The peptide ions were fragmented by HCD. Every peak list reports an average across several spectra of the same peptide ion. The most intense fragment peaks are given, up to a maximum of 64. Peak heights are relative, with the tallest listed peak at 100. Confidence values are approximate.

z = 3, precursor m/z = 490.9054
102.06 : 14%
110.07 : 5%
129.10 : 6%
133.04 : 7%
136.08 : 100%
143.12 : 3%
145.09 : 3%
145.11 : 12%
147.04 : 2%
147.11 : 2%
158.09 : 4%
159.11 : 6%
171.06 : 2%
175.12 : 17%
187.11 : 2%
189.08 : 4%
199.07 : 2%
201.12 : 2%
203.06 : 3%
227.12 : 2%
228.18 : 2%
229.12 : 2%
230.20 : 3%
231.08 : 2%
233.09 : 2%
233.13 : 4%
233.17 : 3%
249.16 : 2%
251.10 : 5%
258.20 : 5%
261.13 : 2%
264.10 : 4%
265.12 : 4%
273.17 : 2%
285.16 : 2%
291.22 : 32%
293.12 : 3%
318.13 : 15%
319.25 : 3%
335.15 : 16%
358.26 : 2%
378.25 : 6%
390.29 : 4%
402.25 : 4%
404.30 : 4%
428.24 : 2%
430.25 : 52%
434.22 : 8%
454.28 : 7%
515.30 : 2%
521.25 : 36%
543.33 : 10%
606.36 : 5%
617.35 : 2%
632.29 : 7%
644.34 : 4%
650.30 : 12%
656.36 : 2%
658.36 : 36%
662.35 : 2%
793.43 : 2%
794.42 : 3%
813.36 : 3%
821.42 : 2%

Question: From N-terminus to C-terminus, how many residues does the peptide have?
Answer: 11 residues in total.

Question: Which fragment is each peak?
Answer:
mz,ion
102.06,immonium E
133.04,immonium C(cam)
136.08,immonium Y
145.11,cleaved tag
158.09,y1-NH3
159.11,SV-CO internal
175.12,y1
187.11,SV internal
201.12,DI-CO internal
229.12,DI internal
230.20,a1
258.20,b1
265.12,YE-CO internal
293.12,YE internal
318.13,y2-NH3
335.15,y2
402.25,a3
430.25,b3
434.22,y3
521.25,y4
543.33,b4
632.29,y5-H2O
650.30,y5
658.36,b5
793.43,a6
813.36,y6
821.42,b6

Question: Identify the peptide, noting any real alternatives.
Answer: [iTRAQ4plex]-LGDIDYESVC[Carbamidomethyl]R (high)

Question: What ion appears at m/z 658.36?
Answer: The ion b5 accounts for m/z 658.36: the first 5 residues (LGDID), charge 1+.

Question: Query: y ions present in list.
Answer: y1, y2, y3, y4, y5 and y6.

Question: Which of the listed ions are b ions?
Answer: b1, b3, b4, b5 and b6.